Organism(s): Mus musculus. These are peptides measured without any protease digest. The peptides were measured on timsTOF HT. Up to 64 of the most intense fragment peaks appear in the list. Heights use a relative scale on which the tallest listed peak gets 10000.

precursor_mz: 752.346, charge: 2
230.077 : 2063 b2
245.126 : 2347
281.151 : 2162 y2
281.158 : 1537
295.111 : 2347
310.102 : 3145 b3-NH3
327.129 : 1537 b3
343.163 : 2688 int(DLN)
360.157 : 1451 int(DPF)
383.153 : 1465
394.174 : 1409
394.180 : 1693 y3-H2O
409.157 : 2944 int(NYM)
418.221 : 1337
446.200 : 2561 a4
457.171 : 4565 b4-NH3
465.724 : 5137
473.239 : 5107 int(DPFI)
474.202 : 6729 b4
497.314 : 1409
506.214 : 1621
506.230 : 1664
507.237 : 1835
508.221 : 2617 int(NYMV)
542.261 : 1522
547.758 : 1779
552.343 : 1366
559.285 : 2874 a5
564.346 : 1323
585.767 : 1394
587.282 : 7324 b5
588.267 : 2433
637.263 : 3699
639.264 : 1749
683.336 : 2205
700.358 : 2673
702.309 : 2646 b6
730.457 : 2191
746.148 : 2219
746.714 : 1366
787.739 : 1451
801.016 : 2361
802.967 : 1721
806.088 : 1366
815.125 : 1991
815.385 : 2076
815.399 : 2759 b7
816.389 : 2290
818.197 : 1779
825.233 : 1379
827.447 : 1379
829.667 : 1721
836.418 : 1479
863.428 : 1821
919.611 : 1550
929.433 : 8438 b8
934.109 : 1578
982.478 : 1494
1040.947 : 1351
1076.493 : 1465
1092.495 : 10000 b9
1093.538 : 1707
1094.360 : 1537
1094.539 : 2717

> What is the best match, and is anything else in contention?
NDPFIDLNYMVY (confidence 99%)